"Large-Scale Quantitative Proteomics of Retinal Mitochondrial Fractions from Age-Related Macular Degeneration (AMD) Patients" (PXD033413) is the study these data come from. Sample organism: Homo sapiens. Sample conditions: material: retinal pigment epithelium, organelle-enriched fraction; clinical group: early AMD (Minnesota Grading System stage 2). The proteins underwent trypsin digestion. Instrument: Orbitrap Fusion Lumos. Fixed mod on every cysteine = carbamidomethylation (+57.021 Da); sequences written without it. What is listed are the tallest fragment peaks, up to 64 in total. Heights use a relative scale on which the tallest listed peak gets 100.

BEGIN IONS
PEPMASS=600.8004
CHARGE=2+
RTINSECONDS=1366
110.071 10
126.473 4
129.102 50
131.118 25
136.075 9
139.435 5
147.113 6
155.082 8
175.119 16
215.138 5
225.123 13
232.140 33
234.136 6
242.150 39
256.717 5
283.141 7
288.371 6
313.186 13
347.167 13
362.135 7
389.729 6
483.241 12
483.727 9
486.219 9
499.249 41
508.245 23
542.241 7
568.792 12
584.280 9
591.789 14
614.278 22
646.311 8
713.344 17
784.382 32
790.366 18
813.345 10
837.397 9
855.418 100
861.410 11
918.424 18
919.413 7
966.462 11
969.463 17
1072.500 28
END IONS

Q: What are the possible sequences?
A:
1) KGPGAGSALDDGR (99%)

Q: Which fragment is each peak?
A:
m/z 175.119: y1
m/z 232.140: y2
m/z 347.167: y3
m/z 646.311: y6
m/z 790.366: y8
m/z 861.410: y9
m/z 918.424: y10
m/z 508.245: y11²⁺
m/z 1072.500: y12
m/z 969.463: b11
m/z 591.789: precursor-H2O²⁺
m/z 283.141: int(GPGA)

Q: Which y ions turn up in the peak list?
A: y1, y2, y3, y6, y8, y9, y10, y11 and y12.